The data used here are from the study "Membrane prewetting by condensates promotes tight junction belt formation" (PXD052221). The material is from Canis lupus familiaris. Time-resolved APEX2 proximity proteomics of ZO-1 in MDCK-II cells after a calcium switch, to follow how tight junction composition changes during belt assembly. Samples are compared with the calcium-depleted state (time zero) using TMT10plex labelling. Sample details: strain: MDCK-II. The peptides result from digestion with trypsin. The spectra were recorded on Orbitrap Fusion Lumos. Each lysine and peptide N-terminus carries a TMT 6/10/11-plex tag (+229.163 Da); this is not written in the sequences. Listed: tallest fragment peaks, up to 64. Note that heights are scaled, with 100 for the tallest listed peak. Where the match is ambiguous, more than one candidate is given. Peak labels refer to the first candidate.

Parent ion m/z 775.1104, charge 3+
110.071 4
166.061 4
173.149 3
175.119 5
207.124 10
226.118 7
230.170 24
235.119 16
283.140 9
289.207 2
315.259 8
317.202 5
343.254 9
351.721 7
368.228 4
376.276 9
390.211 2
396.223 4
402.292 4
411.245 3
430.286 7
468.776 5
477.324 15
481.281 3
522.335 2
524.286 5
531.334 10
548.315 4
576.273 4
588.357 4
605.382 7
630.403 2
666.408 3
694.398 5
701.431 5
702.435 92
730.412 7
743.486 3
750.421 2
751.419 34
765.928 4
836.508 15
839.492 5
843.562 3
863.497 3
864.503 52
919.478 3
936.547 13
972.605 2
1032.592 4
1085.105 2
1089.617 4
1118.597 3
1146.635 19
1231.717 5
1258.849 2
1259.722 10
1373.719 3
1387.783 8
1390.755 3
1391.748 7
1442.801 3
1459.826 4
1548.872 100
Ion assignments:
376.28	y1 +K
477.32	y2 +T
605.38	y3 +Q
702.44	y4 +P
351.72	y4++
839.49	y5 +H
936.55	y6 +P
468.78	y6++
1459.83	y12
730.41	y12++
343.25	b1 +I
430.29	b2 +S
531.33	b3 +T
694.40	b4 +Y
751.42	b5 +G
864.50	b6 +L
1032.59	b8 +PA
1089.62	b9 +G
1146.64	b10 +G
1259.72	b11 +I
1387.78	b12 +Q
588.36	y3-NH3
411.25	y5-H2O++
1442.80	y12-NH3
315.26	a1
402.29	a2
666.41	a4
836.51	a6
207.12	int(PH-CO)
226.12	int(QP)
235.12	int(PH)
283.14	int(PAGG)
396.22	int(GIQP)
524.29	int(PAGGIQ)
110.07	immonium H
230.17	cleaved tag
Best candidate: ISTYGLPAGGIQPHPQTK (prob. 99%)
Modified residues: only the fixed ones; Molecular formula: C100[13C]8H173N25[15N]2O29; Precursor error: -0.3 ppm; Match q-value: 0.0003